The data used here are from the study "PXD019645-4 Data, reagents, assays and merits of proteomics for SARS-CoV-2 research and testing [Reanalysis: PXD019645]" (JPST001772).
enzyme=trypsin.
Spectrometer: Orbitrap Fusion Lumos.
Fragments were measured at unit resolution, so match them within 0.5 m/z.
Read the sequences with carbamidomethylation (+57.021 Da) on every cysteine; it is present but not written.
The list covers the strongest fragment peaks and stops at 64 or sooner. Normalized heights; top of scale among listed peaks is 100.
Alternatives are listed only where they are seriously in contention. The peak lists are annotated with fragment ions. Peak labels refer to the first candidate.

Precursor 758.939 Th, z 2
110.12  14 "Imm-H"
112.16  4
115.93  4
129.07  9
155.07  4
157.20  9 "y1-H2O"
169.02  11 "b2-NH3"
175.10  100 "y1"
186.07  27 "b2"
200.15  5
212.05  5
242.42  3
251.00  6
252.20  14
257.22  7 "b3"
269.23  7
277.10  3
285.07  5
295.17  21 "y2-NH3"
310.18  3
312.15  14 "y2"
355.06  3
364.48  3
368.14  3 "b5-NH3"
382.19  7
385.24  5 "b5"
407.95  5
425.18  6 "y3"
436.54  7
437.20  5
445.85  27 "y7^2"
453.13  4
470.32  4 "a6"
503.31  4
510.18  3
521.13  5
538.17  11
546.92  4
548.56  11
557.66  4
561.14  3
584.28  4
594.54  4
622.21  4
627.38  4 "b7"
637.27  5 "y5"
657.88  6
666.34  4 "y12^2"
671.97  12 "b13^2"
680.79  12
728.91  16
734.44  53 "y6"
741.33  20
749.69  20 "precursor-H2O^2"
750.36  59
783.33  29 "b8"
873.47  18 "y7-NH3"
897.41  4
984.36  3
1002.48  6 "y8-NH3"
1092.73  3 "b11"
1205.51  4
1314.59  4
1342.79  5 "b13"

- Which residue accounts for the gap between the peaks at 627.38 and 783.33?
  For a gap of 155.95, the match is arginine (R), with residue mass 156.10.

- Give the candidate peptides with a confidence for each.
  GQAGALERPVLIHR
Estimated confidence: secure

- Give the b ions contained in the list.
  b2, b3, b5, b7, b8, b11 and b13.

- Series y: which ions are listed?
  y1, y2, y3, y5, y6, y7 and y12.